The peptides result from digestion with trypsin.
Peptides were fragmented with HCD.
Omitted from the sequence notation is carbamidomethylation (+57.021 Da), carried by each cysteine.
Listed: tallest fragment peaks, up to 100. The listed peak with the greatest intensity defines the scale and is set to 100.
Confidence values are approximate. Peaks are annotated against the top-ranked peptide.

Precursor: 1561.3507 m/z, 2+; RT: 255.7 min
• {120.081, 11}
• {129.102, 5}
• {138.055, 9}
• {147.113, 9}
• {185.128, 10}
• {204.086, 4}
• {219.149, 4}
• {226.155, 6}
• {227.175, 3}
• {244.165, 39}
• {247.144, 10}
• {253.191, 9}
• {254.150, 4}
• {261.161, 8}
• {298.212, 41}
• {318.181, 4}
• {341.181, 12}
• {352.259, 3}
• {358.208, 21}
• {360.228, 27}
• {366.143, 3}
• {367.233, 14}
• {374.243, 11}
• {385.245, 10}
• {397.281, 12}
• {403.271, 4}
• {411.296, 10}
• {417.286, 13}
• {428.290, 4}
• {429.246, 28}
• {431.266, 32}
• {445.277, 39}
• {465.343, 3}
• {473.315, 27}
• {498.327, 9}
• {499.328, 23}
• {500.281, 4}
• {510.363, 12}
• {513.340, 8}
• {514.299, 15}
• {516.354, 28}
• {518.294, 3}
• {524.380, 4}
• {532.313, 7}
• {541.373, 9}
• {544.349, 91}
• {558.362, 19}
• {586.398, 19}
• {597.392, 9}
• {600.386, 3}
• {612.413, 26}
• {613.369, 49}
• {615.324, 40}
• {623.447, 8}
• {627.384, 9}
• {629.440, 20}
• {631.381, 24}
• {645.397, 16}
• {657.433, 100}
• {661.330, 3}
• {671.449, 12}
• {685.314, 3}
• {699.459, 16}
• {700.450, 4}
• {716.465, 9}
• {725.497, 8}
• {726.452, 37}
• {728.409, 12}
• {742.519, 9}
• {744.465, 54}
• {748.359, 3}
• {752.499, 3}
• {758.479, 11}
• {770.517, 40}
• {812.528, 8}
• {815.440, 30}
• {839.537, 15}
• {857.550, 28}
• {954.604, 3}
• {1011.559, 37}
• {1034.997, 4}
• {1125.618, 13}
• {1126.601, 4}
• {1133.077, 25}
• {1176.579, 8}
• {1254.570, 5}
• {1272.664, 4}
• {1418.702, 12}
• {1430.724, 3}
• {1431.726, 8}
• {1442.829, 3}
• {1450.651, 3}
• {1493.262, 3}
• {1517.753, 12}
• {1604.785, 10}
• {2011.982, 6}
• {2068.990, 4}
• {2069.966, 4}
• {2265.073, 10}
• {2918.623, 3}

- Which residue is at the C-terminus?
  That is lysine (K).

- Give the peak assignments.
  {"y1": 147.113, "y2": 244.165, "y3": 358.208, "y4": 429.246, "y5": 615.324, "y6": 728.409, "y7": 815.440, "y9": 1011.559, "y10": 1125.618, "y11": 1272.664, "y13": 1430.724, "y14": 1517.753, "y15": 1604.785, "y18": 2011.982, "y19": 2068.990, "y19^2": 1034.997, "y21^2": 1133.077, "y22^2": 1176.579, "b2": 185.128, "b3": 298.212, "b4": 445.277, "b5": 544.349, "b6": 657.433, "b7": 770.517, "b8": 857.550, "b9": 954.604, "y1-18": 129.102, "y2-18": 226.155, "y3-17": 341.181, "b7-18": 752.499, "b8-18": 839.537, "a4": 417.286, "a5": 516.354, "a6": 629.440, "a7": 742.519, "FV-28 internal": 219.149, "LL internal": 227.175, "FV internal": 247.144, "PVG internal": 254.150, "LF internal": 261.161, "LFV internal": 360.228, "LLF internal": 374.243, "LLFV internal": 473.315, "PVGPYF internal": 661.330, "imm(F)": 120.081}

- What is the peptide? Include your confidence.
  ALLFVLLSPVGPYFSSGTFNPVSLWANPK 0.99

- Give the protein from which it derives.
  Branched-chain-amino-acid aminotransferase, cytosolic (BCAT1, P54687), residues 181 to 209.

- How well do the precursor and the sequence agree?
  The expected m/z is 1561.3417, making the error +5.8 ppm.

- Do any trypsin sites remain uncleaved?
  No missed sites.

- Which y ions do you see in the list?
  y1, y2, y3, y4, y5, y6, y7, y9, y10, y11, y13, y14, y15, y18, y19, y21 and y22.